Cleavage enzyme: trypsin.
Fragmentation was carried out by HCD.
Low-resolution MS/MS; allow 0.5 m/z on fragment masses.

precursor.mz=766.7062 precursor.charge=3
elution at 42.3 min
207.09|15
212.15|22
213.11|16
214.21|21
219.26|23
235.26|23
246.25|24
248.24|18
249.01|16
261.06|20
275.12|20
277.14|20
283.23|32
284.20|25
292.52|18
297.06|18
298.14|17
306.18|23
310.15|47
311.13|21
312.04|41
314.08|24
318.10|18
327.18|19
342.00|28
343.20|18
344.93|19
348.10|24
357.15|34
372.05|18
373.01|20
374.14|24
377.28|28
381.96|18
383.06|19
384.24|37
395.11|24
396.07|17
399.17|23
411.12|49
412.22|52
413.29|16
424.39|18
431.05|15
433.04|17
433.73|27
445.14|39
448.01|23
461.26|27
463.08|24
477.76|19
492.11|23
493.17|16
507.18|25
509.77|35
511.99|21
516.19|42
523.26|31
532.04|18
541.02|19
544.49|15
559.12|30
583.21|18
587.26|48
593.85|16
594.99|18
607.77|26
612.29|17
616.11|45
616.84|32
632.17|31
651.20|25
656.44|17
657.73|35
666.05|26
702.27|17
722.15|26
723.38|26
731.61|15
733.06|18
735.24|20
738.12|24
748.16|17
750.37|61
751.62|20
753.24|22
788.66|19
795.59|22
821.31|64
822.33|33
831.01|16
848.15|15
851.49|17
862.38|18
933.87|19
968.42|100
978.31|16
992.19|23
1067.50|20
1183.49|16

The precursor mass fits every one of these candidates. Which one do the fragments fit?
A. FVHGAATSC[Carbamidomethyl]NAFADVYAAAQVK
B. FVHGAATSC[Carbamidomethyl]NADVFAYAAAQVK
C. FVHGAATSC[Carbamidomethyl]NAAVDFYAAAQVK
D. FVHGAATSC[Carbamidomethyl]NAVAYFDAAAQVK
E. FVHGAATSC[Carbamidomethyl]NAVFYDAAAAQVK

FVHGAATSC[Carbamidomethyl]NADVFAYAAAQVK, choice B. Per candidate, the matched b and y ions number 13 for A, 18 for B, 14 for C, 13 for D and 12 for E.

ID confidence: high
Fragment matches: 357.15 [y3-NH3] | 374.14 [y3] | 384.24 [b3] | 411.12 [y8++] | 445.14 [y4] | 516.19 [y5] | 523.26 [b10++] | 583.21 [b6] | 587.26 [y6] | 616.11 [b12++] | 750.37 [y7] | 753.24 [b8-H2O] | 821.31 [y8] | 822.33 [y8 iso1] | 968.42 [y9] | 1067.50 [y10]